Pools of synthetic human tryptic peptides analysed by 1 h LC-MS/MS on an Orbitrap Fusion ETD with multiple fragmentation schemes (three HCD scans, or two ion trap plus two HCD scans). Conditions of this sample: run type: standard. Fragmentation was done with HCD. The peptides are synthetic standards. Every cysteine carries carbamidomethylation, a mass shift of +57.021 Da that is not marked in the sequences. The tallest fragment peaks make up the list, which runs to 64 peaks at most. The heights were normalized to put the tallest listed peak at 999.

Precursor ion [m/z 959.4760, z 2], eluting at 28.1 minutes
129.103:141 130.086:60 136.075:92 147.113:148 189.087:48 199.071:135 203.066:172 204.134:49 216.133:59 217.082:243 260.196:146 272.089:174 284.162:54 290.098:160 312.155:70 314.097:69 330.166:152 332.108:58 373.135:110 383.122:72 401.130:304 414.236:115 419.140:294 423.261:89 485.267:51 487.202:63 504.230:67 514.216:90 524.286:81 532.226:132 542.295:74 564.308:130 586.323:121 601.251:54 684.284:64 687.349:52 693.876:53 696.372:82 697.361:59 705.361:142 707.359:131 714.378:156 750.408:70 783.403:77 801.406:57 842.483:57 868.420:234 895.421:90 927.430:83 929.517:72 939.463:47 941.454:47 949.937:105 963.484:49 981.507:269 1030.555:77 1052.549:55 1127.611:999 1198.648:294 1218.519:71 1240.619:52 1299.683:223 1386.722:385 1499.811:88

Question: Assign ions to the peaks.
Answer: 147.113 is y1; 260.196 is y2; 423.261 is y3; 586.323 is y4; 714.378 is y5; 842.483 is y6; 929.517 is y7; 1030.555 is y8; 1127.611 is y9; 564.308 is y9²⁺; 1198.648 is y10; 1299.683 is y11; 1386.722 is y12; 1499.811 is y13; 750.408 is y13²⁺; 203.066 is b2; 290.098 is b3; 419.140 is b4; 532.226 is b5; 129.103 is y1-H2O; 130.086 is y1-NH3; 697.361 is y5-NH3; 272.089 is b3-H2O; 401.130 is b4-H2O; 514.216 is b5-H2O; 601.251 is b6-H2O; 504.230 is a5; 189.087 is int(ST); 199.071 is int(SE-H2O); 216.133 is int(SK); 217.082 is int(SE); 312.155 is int(SEL-H2O); 314.097 is int(DSE-H2O); 330.166 is int(SEL); 332.108 is int(DSE); 414.236 is int(PTSK); 542.295 is int(PTSKQ); 705.361 is int(PTSKQY); 136.075 is imm Y

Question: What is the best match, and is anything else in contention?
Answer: SDSELSTAPTSKQYYLK (confidence 99%)

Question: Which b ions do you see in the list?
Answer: b2, b3, b4 and b5.